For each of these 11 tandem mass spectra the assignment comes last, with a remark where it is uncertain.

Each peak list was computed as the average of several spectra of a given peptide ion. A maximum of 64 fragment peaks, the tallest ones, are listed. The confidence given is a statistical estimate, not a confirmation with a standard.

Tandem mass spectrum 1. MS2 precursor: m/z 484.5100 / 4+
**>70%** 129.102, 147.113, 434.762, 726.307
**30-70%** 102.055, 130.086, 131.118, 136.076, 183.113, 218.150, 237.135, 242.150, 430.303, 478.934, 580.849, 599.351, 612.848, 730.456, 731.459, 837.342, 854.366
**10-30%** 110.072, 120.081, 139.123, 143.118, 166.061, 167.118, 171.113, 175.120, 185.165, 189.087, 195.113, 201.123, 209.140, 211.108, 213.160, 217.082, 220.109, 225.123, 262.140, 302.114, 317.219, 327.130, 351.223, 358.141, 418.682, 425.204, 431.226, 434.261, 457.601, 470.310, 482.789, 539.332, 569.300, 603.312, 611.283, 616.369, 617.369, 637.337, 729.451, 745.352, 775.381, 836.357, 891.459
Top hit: VRITEYEKDANGELVAK (near certain)
Peaks accounted for:
102.06  imm E
120.08  b2-NH3++
129.10  y1-H2O+
130.09  y1-NH3+
136.08  imm Y
147.11  y1+
201.12  y2-NH3+
218.15  y2+
317.22  y3+
358.14  DANG internal
430.30  y4+
470.31  b4+
599.35  b5+
603.31  b10++
616.37  y6+
775.38  y14-NH3++
891.46  b7+

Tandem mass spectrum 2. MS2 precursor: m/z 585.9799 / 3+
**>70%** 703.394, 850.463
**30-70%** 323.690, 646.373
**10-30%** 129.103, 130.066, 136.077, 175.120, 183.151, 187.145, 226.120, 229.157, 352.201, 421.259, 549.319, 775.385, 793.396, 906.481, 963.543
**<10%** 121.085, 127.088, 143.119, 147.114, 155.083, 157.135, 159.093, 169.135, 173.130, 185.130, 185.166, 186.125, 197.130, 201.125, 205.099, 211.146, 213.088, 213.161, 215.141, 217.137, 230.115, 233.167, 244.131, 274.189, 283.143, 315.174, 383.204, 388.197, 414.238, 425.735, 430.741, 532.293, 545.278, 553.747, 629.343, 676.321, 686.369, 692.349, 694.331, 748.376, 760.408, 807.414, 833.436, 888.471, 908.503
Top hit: VGKEMFTLFGPQFVR (near certain)
Peaks accounted for:
127.09  GP-CO internal
129.10  a2+
155.08  GP internal
175.12  y1+
186.13  GK internal
187.15  TL-CO internal
197.13  TL-H2O internal
205.10  FG internal
215.14  TL internal
226.12  PQ internal
274.19  y2+
283.14  GPQ internal
315.17  y5-NH3++
323.69  y5++
352.20  y6++
388.20  b7-H2O++
414.24  b4+
421.26  y3+
425.74  y7++
532.29  y4-NH3+
545.28  b5+
549.32  y4+
629.34  y5-NH3+
646.37  y5+
686.37  y6-NH3+
692.35  b6+
703.39  y6+
775.39  b7-H2O+
793.40  b7+
833.44  y7-NH3+
850.46  y7+
888.47  b8-H2O+
906.48  b8+
963.54  y8+

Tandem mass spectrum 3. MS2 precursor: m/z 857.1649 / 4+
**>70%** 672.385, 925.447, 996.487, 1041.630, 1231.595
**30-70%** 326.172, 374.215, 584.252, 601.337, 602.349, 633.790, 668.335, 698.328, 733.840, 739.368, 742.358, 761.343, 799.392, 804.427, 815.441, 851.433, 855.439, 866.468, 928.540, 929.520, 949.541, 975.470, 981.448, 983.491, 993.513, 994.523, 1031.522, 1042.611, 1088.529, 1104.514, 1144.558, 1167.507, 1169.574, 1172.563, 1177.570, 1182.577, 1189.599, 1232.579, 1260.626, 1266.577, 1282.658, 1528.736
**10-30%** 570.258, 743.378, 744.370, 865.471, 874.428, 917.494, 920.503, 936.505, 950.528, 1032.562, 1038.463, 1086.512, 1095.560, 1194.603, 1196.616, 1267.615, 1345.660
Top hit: VC[Carbamidomethyl]HEVGLDAGEVVIGSDIETLSDDELAN[Deamidated]LAQR (very likely)
Peaks accounted for:
374.22  y3+
584.25  b11++
633.79  b12++
981.45  b9+
1038.46  b10+
1088.53  b21-H2O++
1167.51  b11+
1194.60  y22++
1232.58  y11+
1266.58  b12+
1345.66  y12+

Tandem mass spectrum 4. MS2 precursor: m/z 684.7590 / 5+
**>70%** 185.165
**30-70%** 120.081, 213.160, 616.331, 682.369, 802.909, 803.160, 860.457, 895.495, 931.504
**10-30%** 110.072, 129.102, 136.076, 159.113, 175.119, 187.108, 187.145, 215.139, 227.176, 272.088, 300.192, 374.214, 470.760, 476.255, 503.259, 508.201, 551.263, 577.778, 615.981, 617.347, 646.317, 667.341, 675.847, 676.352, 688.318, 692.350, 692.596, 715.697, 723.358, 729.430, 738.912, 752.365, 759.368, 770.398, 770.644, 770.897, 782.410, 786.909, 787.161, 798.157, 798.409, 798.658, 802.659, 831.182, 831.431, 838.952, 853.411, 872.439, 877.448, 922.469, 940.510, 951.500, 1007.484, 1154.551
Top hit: VIESLIHSGEPLGLEAGSKAELM[Oxidation]AVLAHAGM[Oxidation]TR (very likely)
Peaks accounted for:
110.07  imm H
175.12  y1+
185.17  a2+
213.16  b2+
551.26  y5+
615.98  y18+++
688.32  y6+
715.70  y21+++
759.37  y7+
872.44  y8+
922.47  y27+++

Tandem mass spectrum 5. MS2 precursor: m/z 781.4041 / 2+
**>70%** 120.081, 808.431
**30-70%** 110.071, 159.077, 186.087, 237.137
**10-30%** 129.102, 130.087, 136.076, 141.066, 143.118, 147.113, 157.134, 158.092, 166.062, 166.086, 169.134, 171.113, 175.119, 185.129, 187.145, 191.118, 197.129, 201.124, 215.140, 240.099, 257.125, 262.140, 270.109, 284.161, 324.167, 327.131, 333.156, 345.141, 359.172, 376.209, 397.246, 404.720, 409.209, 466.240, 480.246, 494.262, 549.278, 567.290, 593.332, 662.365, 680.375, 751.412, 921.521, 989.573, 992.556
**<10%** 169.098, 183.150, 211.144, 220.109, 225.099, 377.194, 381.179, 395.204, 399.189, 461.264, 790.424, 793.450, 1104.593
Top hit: VHSAATIAGIAFAN[Deamidated]AF (near certain)
Peaks accounted for:
110.07  imm H
120.08  imm F
141.07  SA-H2O internal
143.12  GI-CO internal
157.13  IA-CO internal
159.08  SA internal
166.09  y1+
171.11  GI internal
185.13  IA internal
187.15  TI-CO internal
197.13  TI-H2O internal
215.14  TI internal
225.10  HS internal
237.14  b2+
324.17  b3+
376.21  b8++
377.19  b4-H2O+
395.20  b4+
404.72  b9++
461.26  b10++
466.24  b5+
549.28  b6-H2O+
567.29  b6+
662.37  b7-H2O+
680.38  b7+
751.41  b8+
790.42  b9-H2O+
808.43  b9+
921.52  b10+
992.56  b11+

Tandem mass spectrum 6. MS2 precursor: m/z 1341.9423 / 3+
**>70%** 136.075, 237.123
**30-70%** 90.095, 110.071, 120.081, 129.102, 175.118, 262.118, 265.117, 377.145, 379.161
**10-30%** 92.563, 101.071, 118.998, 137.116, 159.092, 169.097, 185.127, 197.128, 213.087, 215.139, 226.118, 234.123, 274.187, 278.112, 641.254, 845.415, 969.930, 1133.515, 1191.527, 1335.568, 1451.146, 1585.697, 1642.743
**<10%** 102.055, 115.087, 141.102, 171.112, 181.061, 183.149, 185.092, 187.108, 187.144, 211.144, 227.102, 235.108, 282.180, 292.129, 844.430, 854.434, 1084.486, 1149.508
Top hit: TYNFDVIDGVN[Deamidated]YQIDVTQPARYDGECQMINANAER (toss-up)
Peaks accounted for:
101.07  imm Q
102.06  imm E
120.08  imm F
136.08  imm Y
175.12  y1+
237.12  a2+
265.12  b2+
377.15  NFD internal
379.16  b3+
641.25  b5+
1133.52  y20++
1149.51  y10+
1335.57  y12+
1642.74  y29++

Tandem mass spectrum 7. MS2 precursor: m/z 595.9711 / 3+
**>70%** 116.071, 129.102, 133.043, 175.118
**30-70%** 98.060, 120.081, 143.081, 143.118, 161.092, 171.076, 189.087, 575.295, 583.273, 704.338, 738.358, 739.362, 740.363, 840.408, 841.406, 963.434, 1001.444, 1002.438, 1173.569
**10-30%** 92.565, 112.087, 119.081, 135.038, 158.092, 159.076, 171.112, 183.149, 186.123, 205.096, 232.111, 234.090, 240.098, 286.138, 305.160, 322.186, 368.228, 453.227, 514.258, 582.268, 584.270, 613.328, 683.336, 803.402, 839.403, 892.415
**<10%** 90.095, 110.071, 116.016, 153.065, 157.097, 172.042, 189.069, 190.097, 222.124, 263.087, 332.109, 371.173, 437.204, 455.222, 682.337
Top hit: VAEGKQPIC[Carbamidomethyl]VESCPLR (very likely)
Peaks accounted for:
112.09  imm R-NH3
133.04  imm C(cam)
143.12  a2+
158.09  y1-NH3+
171.11  b2+
175.12  y1+
368.23  y3-NH3+
371.17  PIC[Carbamidomethyl] internal
575.30  y5+
613.33  b6+
704.34  y6+
803.40  y7+
963.43  y8+
1173.57  y10+

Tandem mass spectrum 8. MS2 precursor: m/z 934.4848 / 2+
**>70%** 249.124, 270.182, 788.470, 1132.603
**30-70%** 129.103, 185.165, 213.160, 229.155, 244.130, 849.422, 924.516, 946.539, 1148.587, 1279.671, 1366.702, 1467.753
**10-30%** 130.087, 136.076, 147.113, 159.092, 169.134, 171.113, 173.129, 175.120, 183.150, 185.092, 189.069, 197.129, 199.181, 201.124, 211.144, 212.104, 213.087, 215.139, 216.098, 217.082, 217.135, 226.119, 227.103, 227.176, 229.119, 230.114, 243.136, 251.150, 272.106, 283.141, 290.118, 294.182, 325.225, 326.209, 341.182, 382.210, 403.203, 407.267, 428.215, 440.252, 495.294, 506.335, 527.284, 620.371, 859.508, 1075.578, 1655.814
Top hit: VIGMTSFGESAPANVLFK (near certain)
Peaks accounted for:
129.10  y1-H2O+
130.09  y1-NH3+
147.11  y1+
171.11  IG internal
185.17  a2+
189.07  GM internal
213.16  b2+
217.08  ES internal
270.18  b3+
272.11  GMT-H2O internal
283.14  PAN internal
290.12  GMT internal
294.18  y2+
382.21  PANV internal
403.20  IGMT internal
407.27  y3+
495.29  PANVL internal
506.34  y4+
788.47  y7+
859.51  y8+
946.54  y9+
1075.58  y10+
1132.60  y11+
1279.67  y12+
1366.70  y13+
1467.75  y14+
1655.81  y16+

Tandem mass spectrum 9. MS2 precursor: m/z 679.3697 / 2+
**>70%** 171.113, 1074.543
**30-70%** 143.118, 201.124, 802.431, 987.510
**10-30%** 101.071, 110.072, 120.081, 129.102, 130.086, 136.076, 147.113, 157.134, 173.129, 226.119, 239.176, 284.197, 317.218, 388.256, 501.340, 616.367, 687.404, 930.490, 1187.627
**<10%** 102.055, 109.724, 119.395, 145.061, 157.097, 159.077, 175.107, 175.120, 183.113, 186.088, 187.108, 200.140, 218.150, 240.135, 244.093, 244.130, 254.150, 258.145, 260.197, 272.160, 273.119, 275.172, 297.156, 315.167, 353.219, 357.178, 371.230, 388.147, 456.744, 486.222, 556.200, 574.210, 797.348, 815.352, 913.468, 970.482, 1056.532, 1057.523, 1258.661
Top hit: VAISGQDADLAGIK (near certain)
Peaks accounted for:
101.07  imm Q
129.10  y1-H2O+
130.09  y1-NH3+
143.12  a2+
145.06  SG internal
147.11  y1+
171.11  b2+
173.13  IS-CO internal
183.11  IS-H2O internal
186.09  GQ internal
201.12  IS internal
240.14  ISG-H2O internal
244.09  QD internal
254.15  AIS-H2O internal
258.15  ISG internal
260.20  y2+
272.16  AIS internal
273.12  SGQ internal
284.20  b3+
317.22  y3+
353.22  b4-H2O+
357.18  DLAG internal
371.23  b4+
388.15  SGQD internal
388.26  y4+
456.74  y9-H2O++
501.34  y5+
616.37  y6+
687.40  y7+
802.43  y8+
913.47  y9-NH3+
930.49  y9+
970.48  b10+
987.51  y10+
1056.53  y11-H2O+
1057.52  y11-NH3+
1074.54  y11+
1187.63  y12+
1258.66  y13+

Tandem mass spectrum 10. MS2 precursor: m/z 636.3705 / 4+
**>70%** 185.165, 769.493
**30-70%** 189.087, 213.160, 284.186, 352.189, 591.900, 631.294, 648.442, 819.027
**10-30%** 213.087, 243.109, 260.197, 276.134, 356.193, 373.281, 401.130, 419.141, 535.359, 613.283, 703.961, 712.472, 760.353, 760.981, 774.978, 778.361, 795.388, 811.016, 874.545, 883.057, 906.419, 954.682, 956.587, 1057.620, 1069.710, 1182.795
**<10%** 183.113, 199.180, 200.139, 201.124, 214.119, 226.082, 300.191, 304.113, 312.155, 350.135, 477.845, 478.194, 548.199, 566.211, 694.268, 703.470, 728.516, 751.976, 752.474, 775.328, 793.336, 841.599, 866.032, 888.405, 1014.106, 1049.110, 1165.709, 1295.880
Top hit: VLSESDFQVNQLLDILRAKLLK (near certain)
Peaks accounted for:
183.11  LS-H2O internal
185.17  a2+
200.14  AK internal
201.12  LS internal
213.16  b2+
214.12  VN internal
243.11  NQ internal
260.20  y2+
276.13  FQ internal
300.19  b3+
304.11  SES internal
350.14  SDF internal
356.19  NQL internal
373.28  y3+
419.14  SESD internal
477.85  y8++
478.19  SDFQ internal
535.36  y9++
591.90  y10++
613.28  b6-H2O+
631.29  b6+
648.44  y11++
703.47  y12-H2O++
703.96  y12-NH3++
712.47  y12++
728.52  y6+
760.35  b7-H2O+
760.98  y13-NH3++
769.49  y13++
778.36  b7+
819.03  y14++
841.60  y7+
874.55  y15-NH3++
883.06  y15++
888.41  b8-H2O+
906.42  b8+
954.68  y8+
956.59  y16++
1014.11  y17++
1049.11  y18-NH3++
1057.62  y18++
1069.71  y9+
1182.80  y10+
1295.88  y11+

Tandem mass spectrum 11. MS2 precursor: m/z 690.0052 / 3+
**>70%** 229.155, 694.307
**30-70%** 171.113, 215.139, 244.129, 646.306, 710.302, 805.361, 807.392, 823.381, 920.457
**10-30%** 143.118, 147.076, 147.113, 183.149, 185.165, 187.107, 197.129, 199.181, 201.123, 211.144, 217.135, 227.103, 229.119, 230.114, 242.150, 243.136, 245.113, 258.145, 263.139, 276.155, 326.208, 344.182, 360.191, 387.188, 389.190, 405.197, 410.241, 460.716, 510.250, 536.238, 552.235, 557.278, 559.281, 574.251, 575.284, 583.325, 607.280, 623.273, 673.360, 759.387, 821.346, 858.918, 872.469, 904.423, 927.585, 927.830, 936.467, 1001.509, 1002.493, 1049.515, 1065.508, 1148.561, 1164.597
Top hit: VAAM[Oxidation]SVMDVVELISAMEEK (near certain)
Peaks accounted for:
143.12  a2+
147.11  y1+
171.11  b2+
242.15  b3+
258.15  y2-H2O+
276.16  y2+
387.19  y3-H2O+
389.19  b4+
405.20  y3+
536.24  y4+
557.28  b6-H2O+
575.28  b6+
607.28  y5+
694.31  y6+
807.39  y7+
821.35  b8+
1049.52  y9+

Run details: Origin (species): Escherichia coli. Precursors were fragmented using HCD.